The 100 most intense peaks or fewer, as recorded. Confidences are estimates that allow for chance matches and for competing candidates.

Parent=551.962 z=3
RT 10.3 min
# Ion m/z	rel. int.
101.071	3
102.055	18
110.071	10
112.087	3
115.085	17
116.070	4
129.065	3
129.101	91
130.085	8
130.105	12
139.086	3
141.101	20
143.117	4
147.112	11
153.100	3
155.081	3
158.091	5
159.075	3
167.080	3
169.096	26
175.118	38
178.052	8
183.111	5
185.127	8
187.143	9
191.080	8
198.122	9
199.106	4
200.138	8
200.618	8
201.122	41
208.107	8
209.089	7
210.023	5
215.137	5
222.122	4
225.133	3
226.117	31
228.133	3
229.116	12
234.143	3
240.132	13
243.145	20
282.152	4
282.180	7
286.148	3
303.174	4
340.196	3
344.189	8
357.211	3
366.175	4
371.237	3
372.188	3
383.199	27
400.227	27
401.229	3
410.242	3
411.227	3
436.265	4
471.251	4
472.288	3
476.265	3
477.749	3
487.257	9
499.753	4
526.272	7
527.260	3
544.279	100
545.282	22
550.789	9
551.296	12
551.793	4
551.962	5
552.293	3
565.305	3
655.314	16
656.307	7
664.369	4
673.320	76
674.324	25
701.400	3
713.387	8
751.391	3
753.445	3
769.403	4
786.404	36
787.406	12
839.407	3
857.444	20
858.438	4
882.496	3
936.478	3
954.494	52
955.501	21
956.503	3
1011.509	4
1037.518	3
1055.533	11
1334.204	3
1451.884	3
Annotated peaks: 544.28 [y5]; 673.32 [y6]; 954.49 [y9]; 201.12 [a2]; 175.12 [y1]; 786.40 [y7]; 226.12 [int(PQ)]; 383.20 [y3-NH3]; 400.23 [y3]; 169.10 [int(PA)]; 674.32 [y6 iso1]; 545.28 [y5 iso1]; 955.50 [y9 iso1]; 243.15 [int(KN)]; 857.44 [y8]; 141.10 [int(PA-CO)]; 102.06 [imm(E)]; 655.31 [y6-H2O]; 229.12 [b2]; 787.41 [y7 iso1]; 1055.53 [y10]; 487.26 [y4]; 198.12 [int(PQ-CO)]; 200.62 [y3++]; 713.39 [y13++]; 344.19 [int(NKT)]; 185.13 [int(AL)]; 526.27 [y5-H2O]; 282.18 [int(PAL)]; 158.09 [y1-NH3]; 551.96 [p+++]; 769.40 [y14-NH3++]; 303.17 [y2]; 199.11 [int(TP)]; 471.25 [b4]; 552.29 [p+++ iso1]; 112.09 [imm(R-NH3)]; 477.75 [y9++]; 1037.52 [y10-H2O]; 401.23 [y3 iso1]; 936.48 [y9-H2O]; 101.07 [imm(Q)]; 286.15 [y2-NH3]; 371.24 [int(KNK)]; 357.21 [b3]; 956.50 [y9 iso2]
Proposed peptides:
#1 VEKNKTPALEGSPQR | 90%
Monoisotopic mass: 1652.8846 Da; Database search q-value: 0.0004; Protein: Small ribosomal subunit protein uS12 (rpsL, P0A4A3); Order not fixed by the main ion series: V1-E2

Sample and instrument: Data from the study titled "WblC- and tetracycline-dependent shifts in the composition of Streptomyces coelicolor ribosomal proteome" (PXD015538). This one is from Streptomyces coelicolor A3(2). Experimental condition: strain: A3(2); material: 70S ribosome fraction; genotype: wblC deletion mutant; treatment: tetracycline; dose: 0.25 µg/ml; time: 2 h. The digestion used trypsin. Note that the data were acquired on Q Exactive with HCD fragmentation.